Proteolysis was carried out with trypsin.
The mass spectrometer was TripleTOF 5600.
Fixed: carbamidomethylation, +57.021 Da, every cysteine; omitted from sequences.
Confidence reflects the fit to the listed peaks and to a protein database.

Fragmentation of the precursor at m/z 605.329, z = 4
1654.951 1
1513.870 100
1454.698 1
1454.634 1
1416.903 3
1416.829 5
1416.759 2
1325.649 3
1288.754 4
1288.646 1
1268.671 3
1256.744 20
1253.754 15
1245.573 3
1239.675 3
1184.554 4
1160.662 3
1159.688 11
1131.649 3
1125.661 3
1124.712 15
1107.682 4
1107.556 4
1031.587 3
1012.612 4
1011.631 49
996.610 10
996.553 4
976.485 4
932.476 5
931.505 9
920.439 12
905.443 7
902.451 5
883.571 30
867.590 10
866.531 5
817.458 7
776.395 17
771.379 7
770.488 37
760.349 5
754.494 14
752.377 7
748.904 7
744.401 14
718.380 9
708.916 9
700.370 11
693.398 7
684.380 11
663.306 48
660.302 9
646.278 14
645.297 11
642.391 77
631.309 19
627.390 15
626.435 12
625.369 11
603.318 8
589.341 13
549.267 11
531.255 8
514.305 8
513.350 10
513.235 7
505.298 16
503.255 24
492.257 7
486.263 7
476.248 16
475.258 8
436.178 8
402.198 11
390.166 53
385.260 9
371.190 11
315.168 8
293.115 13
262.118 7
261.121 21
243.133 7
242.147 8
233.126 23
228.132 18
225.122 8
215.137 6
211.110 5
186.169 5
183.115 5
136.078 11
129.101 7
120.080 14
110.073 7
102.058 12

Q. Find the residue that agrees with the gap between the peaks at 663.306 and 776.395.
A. Subtraction gives 113.089, which matches the residue mass of leucine or isoleucine (L/I) (113.084).

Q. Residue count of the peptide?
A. 20 residues.

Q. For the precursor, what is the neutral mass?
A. (m/z − 1.00728) × 4 = 2417.287 Da.

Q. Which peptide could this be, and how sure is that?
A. VQSSFNLEPYEIQIKPLREK, 99%

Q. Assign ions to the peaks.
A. {"y5": 642.391, "y6": 770.488, "y7": 883.571, "y8": 1011.631, "y9": 1124.712, "y10": 1253.754, "y10 2+": 627.390, "y11": 1416.829, "y11 2+": 708.916, "y12": 1513.870, "y12 3+": 505.298, "b2": 228.132, "b3": 315.168, "b4": 402.198, "b5": 549.267, "b6": 663.306, "b7": 776.395, "b8": 905.443, "y1-H2O": 129.101, "y5-NH3": 625.369, "y7-NH3": 866.531, "y9-NH3": 1107.682, "b2-NH3": 211.110, "b5-H2O": 531.255, "b6-H2O": 645.297, "b6-NH3": 646.278, "int. LE-CO": 215.137, "int. LE-H2O": 225.122, "int. LE": 243.133, "int. PY": 261.121, "int. FN": 262.118, "int. YE": 293.115, "int. EIQ": 371.190, "int. EPY": 390.166, "int. PYEIQ": 631.309, "immonium F": 120.080, "immonium Y": 136.078}

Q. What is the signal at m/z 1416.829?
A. At m/z 1416.829 the ion is y11, which denotes the last 11 residues (YEIQIKPLREK), charge 1+.

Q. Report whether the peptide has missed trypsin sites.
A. Cleavage was missed after R18, for a total of 1.